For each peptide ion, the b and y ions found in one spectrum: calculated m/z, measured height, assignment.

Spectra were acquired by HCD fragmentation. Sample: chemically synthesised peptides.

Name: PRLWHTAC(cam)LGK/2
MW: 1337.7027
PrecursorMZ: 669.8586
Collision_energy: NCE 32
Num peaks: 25
147.113 38 y1
204.134 96 y2
254.161 27 b2
317.218 43 y3
345.695 13 b5^2
367.245 11 b3
396.219 37 b6^2
431.738 43 b7^2
477.249 48 y4
511.753 100 b8^2
548.286 28 y5
553.325 29 b4
568.295 25 b9^2
596.806 25 b10^2
621.332 8 y10^2
649.334 36 y6
690.383 45 b5
786.393 17 y7
791.431 19 b6
862.468 38 b7
972.472 6 y8
1022.499 19 b8
1085.556 10 y9
1135.583 19 b9
1192.604 11 b10

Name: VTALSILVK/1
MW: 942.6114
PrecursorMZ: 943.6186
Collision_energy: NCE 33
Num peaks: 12
147.113 21 y1
201.123 24 b2
246.181 40 y2
272.160 40 b3
359.265 100 y3
385.245 63 b4
472.277 49 b5
472.349 30 y4
559.381 60 y5
585.361 82 b6
672.465 18 y6
698.445 43 b7

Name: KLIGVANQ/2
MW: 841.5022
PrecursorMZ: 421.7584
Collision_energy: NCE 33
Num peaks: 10
147.076 100 y1
242.186 23 b2
261.119 32 y2
332.156 12 y3
355.270 48 b3
412.292 27 b4
511.360 97 b5
582.397 38 b6
601.330 8 y6
696.440 13 b7

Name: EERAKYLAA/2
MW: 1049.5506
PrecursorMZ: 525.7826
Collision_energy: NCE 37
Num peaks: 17
161.092 100 y2
259.092 3 b2
274.176 8 y3
307.666 2 b5^2
389.198 68 b6^2
396.740 3 y7^2
415.194 25 b3
437.239 14 y4
445.740 55 b7^2
461.261 9 y8^2
481.259 15 b8^2
486.231 17 b4
614.326 98 b5
777.389 69 b6
792.473 3 y7
890.473 31 b7
961.510 2 b8

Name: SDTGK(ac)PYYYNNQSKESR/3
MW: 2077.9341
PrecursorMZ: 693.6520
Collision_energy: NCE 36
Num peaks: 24
175.119 12 y1
203.066 26 b2
262.151 49 y2
304.114 15 b3
361.135 6 b4
391.194 20 y3
424.715 4 y7^2
481.736 13 y8^2
519.289 13 y4
531.241 13 b5
559.245 9 b9^2
563.268 26 y9^2
606.321 35 y5
644.799 51 y10^2
726.331 31 y11^2
734.379 19 y6
774.857 100 y12^2
848.422 40 y7
859.910 5 y13^2
962.465 77 y8
1125.528 93 y9
1288.592 82 y10
1451.655 21 y11
1548.708 16 y12

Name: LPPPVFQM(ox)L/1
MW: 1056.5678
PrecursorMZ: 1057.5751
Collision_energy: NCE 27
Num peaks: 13
211.144 11 b2
279.137 2 y2
308.197 7 b3
405.250 3 b4
407.196 2 y3
504.318 15 b5
554.264 3 y4
651.386 17 b6
750.385 9 y6
779.445 17 b7
847.438 100 y7
926.480 12 b8
944.491 63 y8

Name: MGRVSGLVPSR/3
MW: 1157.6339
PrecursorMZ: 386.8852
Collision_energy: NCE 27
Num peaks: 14
175.119 11 y1
180.106 18 y3^2
229.640 2 y4^2
262.151 7 y2
345.170 1 b3
351.192 1 b7^2
359.204 100 y3
458.272 10 y4
514.304 17 y10^2
531.271 1 b5
571.356 2 y5
588.292 14 b6
701.376 62 b7
800.445 4 b8

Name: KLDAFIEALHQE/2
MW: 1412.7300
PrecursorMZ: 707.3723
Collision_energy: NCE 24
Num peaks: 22
148.060 13 y1
242.186 11 b2
276.119 35 y2
357.213 22 b3
413.178 47 y3
428.250 12 b4
526.262 8 y4
569.816 35 b10^2
575.319 14 b5
597.299 20 y5
633.846 100 b11^2
688.403 23 b6
726.342 28 y6
817.445 12 b7
839.426 28 y7
888.483 11 b8
986.494 17 y8
1001.567 33 b9
1057.531 13 y9
1138.625 33 b10
1172.558 28 y10
1285.642 15 y11